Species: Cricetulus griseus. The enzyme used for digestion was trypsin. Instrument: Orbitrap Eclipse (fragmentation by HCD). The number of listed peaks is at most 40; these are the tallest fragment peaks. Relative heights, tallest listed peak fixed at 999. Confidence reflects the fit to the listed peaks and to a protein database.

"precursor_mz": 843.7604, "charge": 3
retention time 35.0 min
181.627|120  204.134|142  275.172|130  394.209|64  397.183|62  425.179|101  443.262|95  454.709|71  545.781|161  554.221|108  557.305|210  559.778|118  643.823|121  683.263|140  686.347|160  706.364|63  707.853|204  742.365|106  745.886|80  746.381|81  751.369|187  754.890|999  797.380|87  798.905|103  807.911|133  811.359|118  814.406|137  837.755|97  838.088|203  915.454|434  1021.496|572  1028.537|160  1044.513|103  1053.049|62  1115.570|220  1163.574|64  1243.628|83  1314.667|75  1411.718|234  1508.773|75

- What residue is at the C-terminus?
  The residue is lysine (K).

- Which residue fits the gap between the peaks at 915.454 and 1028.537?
  The match is leucine or isoleucine (L/I): gap 113.083, residue mass 113.084.

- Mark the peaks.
  204.134 = y2, 275.172 = y3, 443.262 = y5, 557.305 = y7, 686.347 = y8, 814.406 = y9, 915.454 = y10, 1028.537 = y11, 1115.570 = y12, 1243.628 = y13, 1314.667 = y14, 1411.718 = y15, 706.364 = y15²⁺, 1508.773 = y16, 754.890 = y16²⁺, 1053.049 = y21²⁺, 425.179 = b4, 554.221 = b5, 683.263 = b6, 811.359 = b7, 454.709 = b8²⁺, 1021.496 = b9, 559.778 = b10²⁺, 643.823 = b12²⁺, 707.853 = b13²⁺, 751.369 = b14²⁺, 807.911 = b15²⁺, 1163.574 = b23²⁺, 797.380 = y9-NH3, 745.886 = y16-H2O²⁺, 746.381 = y16-NH3²⁺, 742.365 = b14-H2O²⁺, 798.905 = b15-H2O²⁺, 397.183 = a4, 837.755 = precursor-H2O³⁺, 838.088 = precursor-NH3³⁺, 394.209 = internal-PPAQ

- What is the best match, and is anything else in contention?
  {"TEGHEEKPLPPAQSLTQEGGPAAGK": 0.99}

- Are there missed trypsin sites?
  No missed sites.